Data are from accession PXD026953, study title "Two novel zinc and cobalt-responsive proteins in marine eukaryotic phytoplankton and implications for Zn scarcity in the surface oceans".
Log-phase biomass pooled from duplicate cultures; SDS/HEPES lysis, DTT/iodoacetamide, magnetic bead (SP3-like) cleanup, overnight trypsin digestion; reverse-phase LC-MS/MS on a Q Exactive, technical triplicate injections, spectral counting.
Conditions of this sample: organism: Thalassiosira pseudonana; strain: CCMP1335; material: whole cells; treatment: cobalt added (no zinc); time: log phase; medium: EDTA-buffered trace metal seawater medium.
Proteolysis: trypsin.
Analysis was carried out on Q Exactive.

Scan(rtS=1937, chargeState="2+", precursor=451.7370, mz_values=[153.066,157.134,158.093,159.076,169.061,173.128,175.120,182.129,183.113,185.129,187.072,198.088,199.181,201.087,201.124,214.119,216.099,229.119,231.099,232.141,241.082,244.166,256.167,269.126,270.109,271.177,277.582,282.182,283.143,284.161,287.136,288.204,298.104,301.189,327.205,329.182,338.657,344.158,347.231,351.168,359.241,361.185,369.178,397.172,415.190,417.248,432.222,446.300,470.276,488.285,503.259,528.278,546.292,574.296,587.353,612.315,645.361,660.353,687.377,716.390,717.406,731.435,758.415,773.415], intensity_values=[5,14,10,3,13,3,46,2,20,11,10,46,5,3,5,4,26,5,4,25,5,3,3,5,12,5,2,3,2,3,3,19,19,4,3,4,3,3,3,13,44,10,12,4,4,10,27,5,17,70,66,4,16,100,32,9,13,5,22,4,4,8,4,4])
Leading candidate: GSALAAAEGR (0.99)
Modified residues: none
Chemical formula: C36H63N13O14
Theoretical neutral mass: 901.4617 Da
Error: -2.5 ppm
Matched intensity: 53%
Bond coverage: 8 of 9
Assigned peaks: 574.296 is y(6), 503.259 is y(5), 198.088 is b(3)-H2O, 175.120 is y(1), 432.222 is y(4), 216.099 is b(3), 232.141 is y(2), 687.377 is y(7), 157.134 is int(AL-CO), 169.061 is int(EG-H2O), 185.129 is int(AL), 187.072 is int(EG), 158.093 is y(1)-NH3, 361.185 is y(3), 301.189 is a(4), 214.119 is int(AAA), 329.182 is b(4), 758.415 is y(8), 415.190 is y(4)-NH3, 327.205 is int(ALAA), 344.158 is y(3)-NH3, 159.076 is int(SA), 256.167 is int(ALA), 201.087 is int(AE)